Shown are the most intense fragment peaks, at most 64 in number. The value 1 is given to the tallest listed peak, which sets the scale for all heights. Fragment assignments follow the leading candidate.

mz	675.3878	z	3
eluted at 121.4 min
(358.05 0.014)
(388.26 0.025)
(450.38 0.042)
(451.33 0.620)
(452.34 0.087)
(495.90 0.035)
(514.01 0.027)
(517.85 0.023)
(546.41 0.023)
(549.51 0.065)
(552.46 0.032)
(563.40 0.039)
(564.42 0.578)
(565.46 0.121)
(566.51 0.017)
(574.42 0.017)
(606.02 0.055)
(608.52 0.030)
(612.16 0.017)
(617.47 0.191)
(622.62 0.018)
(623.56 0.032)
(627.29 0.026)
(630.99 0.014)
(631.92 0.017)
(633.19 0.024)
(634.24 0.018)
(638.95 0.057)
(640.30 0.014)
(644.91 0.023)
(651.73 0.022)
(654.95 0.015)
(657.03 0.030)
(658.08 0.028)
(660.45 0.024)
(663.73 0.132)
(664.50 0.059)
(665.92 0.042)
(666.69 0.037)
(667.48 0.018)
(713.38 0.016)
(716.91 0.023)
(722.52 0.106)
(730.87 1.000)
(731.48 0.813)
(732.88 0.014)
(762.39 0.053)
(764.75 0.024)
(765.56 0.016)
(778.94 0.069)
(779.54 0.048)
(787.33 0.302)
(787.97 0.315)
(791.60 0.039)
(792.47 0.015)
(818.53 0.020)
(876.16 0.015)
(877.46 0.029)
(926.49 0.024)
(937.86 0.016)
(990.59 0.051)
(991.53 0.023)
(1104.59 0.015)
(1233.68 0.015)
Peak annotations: 451.33 [y1 +K(tmtpro)] | 564.42 [y2 +L] | 791.60 [y4 +NL] | 517.85 [y6++ +NE] | 762.39 [b4] | 877.46 [b5 +D] | 990.59 [b6 +L] | 495.90 [b6++] | 1104.59 [b7 +N] | 1233.68 [b8 +E] | 617.47 [b8++] | 730.87 [b10++ +NL] | 787.33 [b11++ +L] | 546.41 [y2-H2O] | 660.45 [y3-NH3] | 452.34 [y1 M+1] | 565.46 [y2 M+1] | 792.47 [y4 M+1] | 991.53 [b6 M+1]
Sequences that fit:
  (tmtpro)-TQVEDLNENLLK(tmtpro): 99%
Modifications: a TMTpro tag on the N-terminus and a TMTpro tag on K12
Molecular formula: C76[13C]14H152N18[15N]4O29
Calculated mass: 2023.1447 Da
Mass error: -1.5 ppm
Matched intensity: 56%
Cleavages seen: 7 of 11
Source protein: Centrosomal protein of 290 kDa (CEP290, O15078)
Organism: Homo sapiens

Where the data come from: In terms of species, the sample is from Homo sapiens. Experimental condition: strain: HEK293A; material: cells; extract: streptavidin pulldown of biotinylated proteins; multiplexed conditions: Galphaq(Q209L)-TurboID, Galphaq(wild type)-TurboID, TurboID-CaaX control. Cleavage enzyme: trypsin. Measured on Orbitrap Fusion (CID). Fragment m/z values are accurate only to about 0.5.